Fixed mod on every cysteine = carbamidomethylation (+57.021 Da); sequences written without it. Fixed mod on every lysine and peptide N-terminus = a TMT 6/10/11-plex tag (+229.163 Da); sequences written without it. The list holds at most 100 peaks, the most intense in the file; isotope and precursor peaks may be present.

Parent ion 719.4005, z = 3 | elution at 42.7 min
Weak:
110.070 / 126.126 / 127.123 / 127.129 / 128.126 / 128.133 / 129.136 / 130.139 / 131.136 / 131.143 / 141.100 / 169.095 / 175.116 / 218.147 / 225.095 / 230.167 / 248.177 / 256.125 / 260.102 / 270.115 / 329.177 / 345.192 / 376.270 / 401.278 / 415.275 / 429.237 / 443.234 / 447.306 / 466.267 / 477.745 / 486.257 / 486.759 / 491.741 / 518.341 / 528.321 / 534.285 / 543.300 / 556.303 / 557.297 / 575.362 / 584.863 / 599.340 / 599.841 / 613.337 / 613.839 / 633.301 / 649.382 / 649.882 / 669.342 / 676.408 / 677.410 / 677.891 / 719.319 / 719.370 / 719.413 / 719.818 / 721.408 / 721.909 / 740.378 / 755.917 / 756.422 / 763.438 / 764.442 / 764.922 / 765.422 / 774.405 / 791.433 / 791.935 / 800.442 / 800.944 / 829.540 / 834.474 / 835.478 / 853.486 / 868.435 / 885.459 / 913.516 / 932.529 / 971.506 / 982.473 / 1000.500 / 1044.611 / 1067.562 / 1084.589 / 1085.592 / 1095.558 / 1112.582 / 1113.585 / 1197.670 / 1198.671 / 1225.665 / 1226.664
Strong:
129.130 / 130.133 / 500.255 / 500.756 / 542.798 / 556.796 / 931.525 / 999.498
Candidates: {"DGRGAAQNIIPASTGAAK": "almost certain"}
Elemental formula: C86[13C]8H160N26[15N]2O29
Intensity explained: 74%
Bond coverage: 12 of 17
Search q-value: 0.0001
Observed mass: 2155.180 Da
Explained peaks: tag reporter (126.126) | tag reporter (127.123) | tag reporter (127.129) | tag reporter (128.126) | tag reporter (128.133) | tag reporter (129.130) | tag reporter (129.136) | tag reporter (130.133) | tag reporter (130.139) | tag reporter (131.136) | tag reporter (131.143) | int PA-CO (141.100) | int PA (169.095) | cleaved tag (230.167) | int PAS (256.125) | b1 (345.192) | y1 (376.270) | b7 2+ (443.234) | y2 (447.306) | y8 2+ (466.267) | b8-NH3 2+ (491.741) | b8 2+ (500.255) | b8 2+ isotope (500.756) | y3 (518.341) | b9 2+ (556.796) | b9 2+ isotope (557.297) | y4 (575.362) | b10 2+ (613.337) | b10 2+ isotope (613.839) | b5-NH3 (669.342) | y5 (676.408) | y5 isotope (677.410) | b6-NH3 (740.378) | y6 (763.438) | y6 isotope (764.442) | y7 (834.474) | y7 isotope (835.478) | b7-NH3 (868.435) | b7 (885.459) | y8-H2O (913.516) | y8 (931.525) | y8 isotope (932.529) | a8 (971.506) | b8-NH3 (982.473) | b8 (999.498) | b8 isotope (1000.500) | y9 (1044.611) | a9 (1084.589) | a9 isotope (1085.592) | b9-NH3 (1095.558) | b9 (1112.582) | b9 isotope (1113.585) | a10 (1197.670) | a10 isotope (1198.671) | b10 (1225.665) | b10 isotope (1226.664)

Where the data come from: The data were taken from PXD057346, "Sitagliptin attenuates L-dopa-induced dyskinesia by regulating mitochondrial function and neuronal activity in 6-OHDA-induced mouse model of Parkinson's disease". Derived from Mus musculus. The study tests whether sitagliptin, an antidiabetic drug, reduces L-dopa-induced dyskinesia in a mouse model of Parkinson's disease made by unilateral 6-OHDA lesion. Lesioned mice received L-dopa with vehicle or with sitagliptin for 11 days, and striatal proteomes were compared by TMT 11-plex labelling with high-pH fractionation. Striatal proteins digested on S-Trap with trypsin/LysC, TMT 11-plex labelled, pooled, high-pH reversed-phase fractionated into 24 fractions; nanoLC on C18 with Orbitrap Exploris 240 plus FAIMS Pro (CV -45/-60), HCD MS/MS. Conditions of this sample: run type: fraction series; material: striatum; mixed conditions: vehicle + L-dopa and sitagliptin + L-dopa; fraction: fraction 01. Proteolysis was carried out with trypsin. Mass spectrometer Orbitrap Exploris 240, fragmentation HCD.